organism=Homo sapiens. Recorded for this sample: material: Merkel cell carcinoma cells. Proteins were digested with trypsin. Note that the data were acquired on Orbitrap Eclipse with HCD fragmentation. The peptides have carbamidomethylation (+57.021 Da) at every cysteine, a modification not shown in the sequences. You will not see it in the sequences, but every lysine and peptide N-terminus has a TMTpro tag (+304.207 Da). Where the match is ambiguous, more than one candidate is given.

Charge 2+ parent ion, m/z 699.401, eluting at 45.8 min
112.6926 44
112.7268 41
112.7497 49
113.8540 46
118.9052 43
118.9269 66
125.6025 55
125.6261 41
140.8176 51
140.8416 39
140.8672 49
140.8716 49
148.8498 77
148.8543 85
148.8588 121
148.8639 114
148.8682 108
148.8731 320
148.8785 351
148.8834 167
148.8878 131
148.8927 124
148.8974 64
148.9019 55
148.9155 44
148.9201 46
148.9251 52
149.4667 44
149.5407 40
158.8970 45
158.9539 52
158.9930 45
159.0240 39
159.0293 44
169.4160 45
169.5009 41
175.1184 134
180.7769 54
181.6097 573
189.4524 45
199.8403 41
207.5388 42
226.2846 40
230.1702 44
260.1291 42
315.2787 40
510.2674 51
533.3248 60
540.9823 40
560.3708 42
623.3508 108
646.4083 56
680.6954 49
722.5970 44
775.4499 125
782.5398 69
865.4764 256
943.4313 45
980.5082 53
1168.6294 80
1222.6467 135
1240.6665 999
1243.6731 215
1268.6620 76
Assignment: LDIEIATYR
Confidence: 75%
Lower-ranked matches: LDLEIATYR [10%]
Leucine and isoleucine cannot be told apart here.
Neutral mass: 1396.787 Da
Interpreted peaks under the best match: 175.1184 y1, 510.2674 y4, 623.3508 y5, 865.4764 y7, 980.5082 y8, 533.3248 b2, 646.4083 b3, 775.4499 b4